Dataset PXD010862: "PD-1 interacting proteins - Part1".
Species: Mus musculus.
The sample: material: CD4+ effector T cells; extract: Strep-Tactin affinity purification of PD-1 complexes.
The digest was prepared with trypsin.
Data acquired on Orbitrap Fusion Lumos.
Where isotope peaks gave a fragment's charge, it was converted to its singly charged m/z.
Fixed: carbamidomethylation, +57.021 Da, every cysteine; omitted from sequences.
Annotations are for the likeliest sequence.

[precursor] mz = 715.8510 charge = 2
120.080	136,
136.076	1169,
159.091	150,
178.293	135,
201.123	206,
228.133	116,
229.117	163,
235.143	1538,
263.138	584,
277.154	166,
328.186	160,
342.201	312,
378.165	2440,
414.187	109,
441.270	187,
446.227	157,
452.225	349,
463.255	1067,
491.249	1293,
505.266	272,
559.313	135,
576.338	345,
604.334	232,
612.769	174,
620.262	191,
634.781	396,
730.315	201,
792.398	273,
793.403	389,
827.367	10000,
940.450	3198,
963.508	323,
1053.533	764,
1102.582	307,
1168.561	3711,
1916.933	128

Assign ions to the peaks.
y3 = 452.225 | y5 = 730.315 | y6 = 827.367 | y6 2+ = 414.187 | y7 = 940.450 | y8 = 1053.533 | y9 = 1168.561 | b2 = 263.138 | b3 = 378.165 | b4 = 491.249 | b5 = 604.334 | a2 = 235.143 | a4 = 463.255 | a5 = 576.338 | int(DI-CO) = 201.123 | int(DI) = 229.117 | int(VDI) = 328.186 | int(DIL) = 342.201 | int(VDIL) = 441.270 | immonium Y = 136.076

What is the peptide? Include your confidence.
YVDILPYDYNR
Certainty: almost certain, 99%

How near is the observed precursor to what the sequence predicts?
Calculated m/z 715.8512 implies an error of -0.2 ppm.

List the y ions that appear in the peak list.
y3, y5, y6, y7, y8 and y9.

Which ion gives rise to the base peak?
That peak, m/z 827.367, is y6: the last 6 residues (PYDYNR), charge 1+.